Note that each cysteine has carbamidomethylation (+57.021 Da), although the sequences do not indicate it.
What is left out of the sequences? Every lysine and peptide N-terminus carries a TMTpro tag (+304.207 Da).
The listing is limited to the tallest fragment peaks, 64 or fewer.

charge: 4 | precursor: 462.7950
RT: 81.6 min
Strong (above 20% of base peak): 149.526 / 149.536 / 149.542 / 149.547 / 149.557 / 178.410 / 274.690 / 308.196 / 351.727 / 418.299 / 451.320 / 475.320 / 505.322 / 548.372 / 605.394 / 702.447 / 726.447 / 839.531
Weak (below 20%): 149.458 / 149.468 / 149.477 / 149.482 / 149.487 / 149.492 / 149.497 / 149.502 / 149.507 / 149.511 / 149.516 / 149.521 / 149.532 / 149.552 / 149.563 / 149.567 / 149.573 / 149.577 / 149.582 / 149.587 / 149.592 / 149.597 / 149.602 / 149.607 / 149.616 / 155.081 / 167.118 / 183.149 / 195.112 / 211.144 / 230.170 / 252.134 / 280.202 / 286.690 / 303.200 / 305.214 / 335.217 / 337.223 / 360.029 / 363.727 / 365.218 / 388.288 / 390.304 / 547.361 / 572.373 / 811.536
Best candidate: LGPPGLPPLPGPK 99%
Modified residues: only the fixed ones
Error: -1.1 ppm
Explained intensity: 56%
Cleavages seen: 9 of 12
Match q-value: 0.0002
Protein's organism: Homo sapiens
Observed mass: 1847.151 Da
Order not fixed by the main ion series: P4-G5, P7-L9
Identified fragments: 451.320 = y1, 548.372 = y2, 274.690 = y2 2+, 605.394 = y3, 303.200 = y3 2+, 702.447 = y4, 351.727 = y4 2+, 505.322 = y7 2+, 418.299 = b1, 475.320 = b2, 572.373 = b3, 726.447 = b5, 839.531 = b6, 390.304 = a1, 811.536 = a6, 155.081 = int. GP, 167.118 = int. PP-CO, 183.149 = int. LP-CO, 195.112 = int. PP, 211.144 = int. LP, 252.134 = int. GPP, 308.196 = int. LPP, 365.218 = int. PPGL, 305.214 = whole tag

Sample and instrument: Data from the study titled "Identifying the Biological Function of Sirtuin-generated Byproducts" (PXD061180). The sample derives from Homo sapiens. Sample conditions: strain: HCT116; material: cell lysate; extract: soluble fraction after 48-58 °C heat gradient; multiplexed treatments: water control, O-acetyl-ADP-ribose, ADP-ribose, nicotinamide, NAD, AMP (1 mM each). Digestion of the proteins employed trypsin. Fragmentation was carried out by HCD, with Orbitrap Fusion Lumos as the instrument.